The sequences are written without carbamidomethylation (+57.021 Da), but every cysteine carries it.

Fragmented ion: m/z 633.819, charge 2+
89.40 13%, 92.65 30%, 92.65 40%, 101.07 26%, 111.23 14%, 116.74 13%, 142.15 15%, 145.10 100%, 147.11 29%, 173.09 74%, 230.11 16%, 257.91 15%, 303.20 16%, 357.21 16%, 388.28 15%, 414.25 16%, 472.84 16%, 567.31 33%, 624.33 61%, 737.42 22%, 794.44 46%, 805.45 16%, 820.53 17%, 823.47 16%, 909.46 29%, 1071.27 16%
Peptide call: TAGQDGLGYTGVK
ID confidence: 99%
Other candidates: nothing close
Modifications: none | Molecular formula: C54H87N15O20 | Theoretical neutral mass: 1265.6252 Da | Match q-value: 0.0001
Fragment annotation:
147.11,y1
303.20,y3
567.31,y5
624.33,y6
737.42,y7
794.44,y8
909.46,y9
173.09,b2
230.11,b3
145.10,a2
101.07,imm(Q)

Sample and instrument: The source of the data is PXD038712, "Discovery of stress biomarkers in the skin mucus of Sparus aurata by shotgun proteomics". Sample species: Sparus aurata. Experimental condition: material: skin mucus; treatment: hypoxia. The peptides result from digestion with trypsin. Recorded on Q Exactive.